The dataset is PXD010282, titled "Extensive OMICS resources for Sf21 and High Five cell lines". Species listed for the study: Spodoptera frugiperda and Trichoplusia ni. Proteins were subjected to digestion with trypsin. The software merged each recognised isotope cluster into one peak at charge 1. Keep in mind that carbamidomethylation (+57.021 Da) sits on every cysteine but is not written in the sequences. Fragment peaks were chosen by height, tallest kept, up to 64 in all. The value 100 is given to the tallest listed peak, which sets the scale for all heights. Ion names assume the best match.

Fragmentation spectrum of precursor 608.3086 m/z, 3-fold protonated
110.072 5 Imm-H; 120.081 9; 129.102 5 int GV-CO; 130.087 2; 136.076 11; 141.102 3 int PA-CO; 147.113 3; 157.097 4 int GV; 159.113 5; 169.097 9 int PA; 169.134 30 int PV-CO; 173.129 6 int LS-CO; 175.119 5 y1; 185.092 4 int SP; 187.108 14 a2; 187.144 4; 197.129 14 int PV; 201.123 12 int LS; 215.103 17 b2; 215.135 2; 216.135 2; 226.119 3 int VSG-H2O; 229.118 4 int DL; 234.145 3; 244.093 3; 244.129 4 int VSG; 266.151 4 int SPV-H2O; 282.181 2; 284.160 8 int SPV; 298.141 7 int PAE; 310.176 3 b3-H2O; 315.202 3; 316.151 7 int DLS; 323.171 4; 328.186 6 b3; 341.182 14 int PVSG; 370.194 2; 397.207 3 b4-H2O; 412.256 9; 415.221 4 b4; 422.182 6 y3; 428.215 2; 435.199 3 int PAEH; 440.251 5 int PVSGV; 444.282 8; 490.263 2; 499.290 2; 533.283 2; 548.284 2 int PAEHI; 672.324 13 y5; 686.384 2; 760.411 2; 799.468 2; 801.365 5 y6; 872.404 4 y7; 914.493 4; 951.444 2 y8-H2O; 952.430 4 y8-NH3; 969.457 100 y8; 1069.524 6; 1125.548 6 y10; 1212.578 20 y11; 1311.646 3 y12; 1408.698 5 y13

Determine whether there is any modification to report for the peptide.
The answer is no.

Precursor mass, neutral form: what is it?
The value is 1821.904 Da, the product of (m/z − 1.00728) and 3.

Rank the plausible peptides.
VDLSPVSGVPAEHICSR
Confidence: 99%
Alternatives: none in contention

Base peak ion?
m/z 969.457, ion y8, the last 8 residues (PAEHICSR), charge 1+.

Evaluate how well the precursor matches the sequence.
Compared with the calculated m/z (608.3087), the error amounts to -0.2 ppm.